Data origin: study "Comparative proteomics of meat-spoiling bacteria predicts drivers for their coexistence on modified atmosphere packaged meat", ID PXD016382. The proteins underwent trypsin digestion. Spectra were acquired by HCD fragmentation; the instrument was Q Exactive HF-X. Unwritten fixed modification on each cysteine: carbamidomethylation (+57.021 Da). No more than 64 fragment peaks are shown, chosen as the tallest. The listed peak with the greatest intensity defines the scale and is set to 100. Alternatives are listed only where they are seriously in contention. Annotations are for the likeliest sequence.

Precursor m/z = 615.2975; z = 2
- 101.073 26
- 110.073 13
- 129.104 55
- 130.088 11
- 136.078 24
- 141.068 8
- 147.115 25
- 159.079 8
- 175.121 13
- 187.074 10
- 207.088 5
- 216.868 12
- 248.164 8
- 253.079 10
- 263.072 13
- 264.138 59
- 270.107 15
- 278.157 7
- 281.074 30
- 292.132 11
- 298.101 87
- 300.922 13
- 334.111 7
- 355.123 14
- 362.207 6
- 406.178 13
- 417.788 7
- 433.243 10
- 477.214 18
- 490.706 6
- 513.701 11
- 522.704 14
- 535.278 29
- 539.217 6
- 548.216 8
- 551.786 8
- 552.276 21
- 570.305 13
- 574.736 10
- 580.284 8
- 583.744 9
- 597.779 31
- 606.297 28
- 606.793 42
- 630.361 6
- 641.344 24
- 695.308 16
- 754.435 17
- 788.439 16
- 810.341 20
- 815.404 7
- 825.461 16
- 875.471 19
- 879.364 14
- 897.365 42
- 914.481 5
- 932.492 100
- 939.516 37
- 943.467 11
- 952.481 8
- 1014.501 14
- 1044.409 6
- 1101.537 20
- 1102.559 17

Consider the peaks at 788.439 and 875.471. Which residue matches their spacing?
Spacing 87.032 -> serine (S), residue mass 87.032.

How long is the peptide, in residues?
Its length is 11 residues.

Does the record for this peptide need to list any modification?
No modification to report.

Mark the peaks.
y1 (175.121) | y5 (630.361) | y7 (788.439) | y8 (875.471) | y9 (932.492) | y10(2+) (535.278) | b2 (298.101) | b3 (355.123) | y9-18 (914.481) | b7-18 (695.308) | a2 (270.107) | precursor-18(2+) (606.297) | immonium H (110.073)

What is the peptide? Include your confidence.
{"CHGSGTLNVER": "confident, 99%"}
Further peaks fit a co-eluting peptide: KSAGAATTTYMK/2 at m/z 615.32, with y1 (147.115) | y2 (278.157) | y7 (815.404) | y9 (943.467) | b10 (952.481) | y10 (1014.501) | y11 (1101.537)